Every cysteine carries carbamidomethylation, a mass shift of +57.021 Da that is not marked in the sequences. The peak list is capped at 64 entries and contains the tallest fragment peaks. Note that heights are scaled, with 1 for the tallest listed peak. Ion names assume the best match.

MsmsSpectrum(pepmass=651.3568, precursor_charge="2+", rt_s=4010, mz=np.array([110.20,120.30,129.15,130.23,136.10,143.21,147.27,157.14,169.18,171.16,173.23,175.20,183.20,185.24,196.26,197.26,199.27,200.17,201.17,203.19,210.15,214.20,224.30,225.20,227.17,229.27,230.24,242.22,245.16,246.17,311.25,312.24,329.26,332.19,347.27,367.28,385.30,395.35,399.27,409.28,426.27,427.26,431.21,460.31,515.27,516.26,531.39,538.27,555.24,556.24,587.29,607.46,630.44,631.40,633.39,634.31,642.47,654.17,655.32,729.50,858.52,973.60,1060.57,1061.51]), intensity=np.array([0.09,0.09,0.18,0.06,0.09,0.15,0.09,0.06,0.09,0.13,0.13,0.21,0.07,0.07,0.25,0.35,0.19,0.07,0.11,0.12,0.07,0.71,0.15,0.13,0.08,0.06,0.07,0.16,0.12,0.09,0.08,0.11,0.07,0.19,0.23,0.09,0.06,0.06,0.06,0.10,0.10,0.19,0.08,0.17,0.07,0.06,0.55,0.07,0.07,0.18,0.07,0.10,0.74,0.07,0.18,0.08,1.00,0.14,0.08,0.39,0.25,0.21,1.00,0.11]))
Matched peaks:
1060.57,y10
642.47,precursor-H2O^2
630.44,y6
214.20,a2
531.39,y5
729.50,y7
858.52,y8
347.27,y3
973.60,y9
175.20,y1
427.26,b4-NH3
556.24,b5-NH3
460.31,y4
242.22,b2
224.30,b2-H2O
1061.51,y10 iso1
312.24,b3-NH3
426.27,b4-H2O
246.17,y2
311.25,b3-H2O
555.24,b5-H2O
631.40,y6 iso1
587.29,y11^2
157.14,y1-H2O
229.27,y2-NH3
Candidate: QISDEVVALTAR [near certain, 99%]
Modified residues: none
Molecular formula: C55H96N16O20
Monoisotopic mass: 1300.6987 Da
Error: +0.3 ppm
Cleavages seen: 11 of 11
Measured neutral mass: 1300.699 Da

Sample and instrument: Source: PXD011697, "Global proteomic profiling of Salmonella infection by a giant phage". The sample was sourced from Salmonella phage SPN3US. Recorded for this sample: material: cells; medium: M9CA medium with glucose. Protease used: trypsin. Spectrometer: Orbitrap Fusion Lumos. Expect fragment mass errors of up to 0.5 m/z.